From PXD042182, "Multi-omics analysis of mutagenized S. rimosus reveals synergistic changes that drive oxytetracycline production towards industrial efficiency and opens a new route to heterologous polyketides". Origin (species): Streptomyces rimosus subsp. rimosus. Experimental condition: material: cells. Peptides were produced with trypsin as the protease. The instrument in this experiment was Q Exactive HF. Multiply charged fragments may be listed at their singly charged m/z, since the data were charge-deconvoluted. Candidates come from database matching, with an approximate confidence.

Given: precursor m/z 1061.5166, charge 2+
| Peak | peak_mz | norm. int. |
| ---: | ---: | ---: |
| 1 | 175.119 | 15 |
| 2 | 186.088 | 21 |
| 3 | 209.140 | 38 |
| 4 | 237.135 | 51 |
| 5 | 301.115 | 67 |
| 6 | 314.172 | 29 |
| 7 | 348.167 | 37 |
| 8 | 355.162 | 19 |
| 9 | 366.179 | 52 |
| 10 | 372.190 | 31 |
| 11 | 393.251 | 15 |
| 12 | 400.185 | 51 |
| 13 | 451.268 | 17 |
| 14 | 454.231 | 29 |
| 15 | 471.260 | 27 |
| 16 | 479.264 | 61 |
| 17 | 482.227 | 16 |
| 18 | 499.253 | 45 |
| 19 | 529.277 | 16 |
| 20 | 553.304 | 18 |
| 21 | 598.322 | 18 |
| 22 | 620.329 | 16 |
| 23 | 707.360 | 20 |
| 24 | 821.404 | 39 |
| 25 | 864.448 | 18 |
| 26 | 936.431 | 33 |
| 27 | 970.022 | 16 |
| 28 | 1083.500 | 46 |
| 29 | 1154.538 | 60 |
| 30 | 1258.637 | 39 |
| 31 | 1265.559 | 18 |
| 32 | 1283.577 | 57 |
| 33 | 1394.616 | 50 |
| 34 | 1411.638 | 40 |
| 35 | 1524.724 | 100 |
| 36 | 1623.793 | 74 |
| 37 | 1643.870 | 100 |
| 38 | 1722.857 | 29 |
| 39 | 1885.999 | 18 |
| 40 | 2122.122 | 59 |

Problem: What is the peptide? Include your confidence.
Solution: GQDVVVLQEAFDNSSSDALK
Confidence in the match: near certain

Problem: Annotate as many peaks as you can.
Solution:
mz,ion
186.088,b(2)+
301.115,b(3)+
314.172,internal DVV
372.190,a(4)+
400.185,b(4)+
471.260,a(5)+
482.227,b(5)-NH3+
499.253,b(5)+
598.322,b(6)+
620.329,y(6)+
707.360,y(7)+
821.404,y(8)+
936.431,y(9)+
1083.500,y(10)+
1154.538,y(11)+
1265.559,y(12)-H2O+
1283.577,y(12)+
1394.616,y(13)-NH3+
1411.638,y(13)+
1524.724,y(14)+
1623.793,y(15)+
1722.857,y(16)+

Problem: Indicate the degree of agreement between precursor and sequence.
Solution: The mass error is -1.9 ppm, as the calculated m/z is 1061.5186.